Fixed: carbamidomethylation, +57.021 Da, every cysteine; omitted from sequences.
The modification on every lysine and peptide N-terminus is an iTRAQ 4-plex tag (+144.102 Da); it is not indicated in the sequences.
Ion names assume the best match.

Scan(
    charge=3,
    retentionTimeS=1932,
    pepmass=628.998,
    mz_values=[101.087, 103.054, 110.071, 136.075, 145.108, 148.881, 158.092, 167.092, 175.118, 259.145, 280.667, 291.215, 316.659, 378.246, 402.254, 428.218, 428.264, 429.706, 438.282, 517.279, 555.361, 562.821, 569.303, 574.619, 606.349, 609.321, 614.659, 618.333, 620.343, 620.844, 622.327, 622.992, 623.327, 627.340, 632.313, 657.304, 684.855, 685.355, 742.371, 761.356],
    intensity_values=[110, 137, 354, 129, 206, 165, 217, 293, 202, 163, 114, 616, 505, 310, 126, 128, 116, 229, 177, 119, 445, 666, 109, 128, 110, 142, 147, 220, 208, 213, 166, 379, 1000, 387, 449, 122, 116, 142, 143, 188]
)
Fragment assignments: [(145.108, "intact tag"), (158.092, "y1-NH3+"), (175.118, "y1+"), (259.145, "b3++"), (316.659, "b4++"), (402.254, "b2+"), (429.706, "b6++"), (517.279, "b3+"), (555.361, "y5+"), (562.821, "y10++"), (618.333, "y11-H2O++"), (622.992, "precursor-H2O+++"), (623.327, "precursor-NH3+++"), (627.340, "y11++"), (632.313, "b4+"), (657.304, "b10-NH3++"), (684.855, "y12++"), (685.355, "y12++ iso1"), (742.371, "y13++"), (761.356, "b5+")]
Interpretation: TRDDEPVCGRPLGIR
Assignment confidence: 99%
Modified residues: only the fixed ones
Molecular formula: C75[13C]3H133N26[15N]O25S
Calculated monoisotopic mass: 1883.9758 Da
Backbone bonds with an ion: 7 of 14
Protein: Adipocyte plasma membrane-associated protein (APMAP, Q9HDC9)
Location: 142-156
Taxon: Homo sapiens
Neutral mass: 1883.972 Da
Order not fixed by the main ion series: T1-R2, V7-R10, P11-I14

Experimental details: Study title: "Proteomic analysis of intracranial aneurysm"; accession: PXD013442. This sample is of Homo sapiens origin. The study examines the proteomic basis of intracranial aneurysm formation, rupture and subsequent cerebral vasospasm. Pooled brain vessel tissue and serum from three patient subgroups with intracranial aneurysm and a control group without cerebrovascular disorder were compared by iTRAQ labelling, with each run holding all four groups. Sample details: material: brain vessel tissue; groups in itraq mix: control and three intracranial aneurysm subgroups (pooled). The digesting enzyme was trypsin. The instrument in this experiment was LTQ Orbitrap; ions were fragmented by HCD.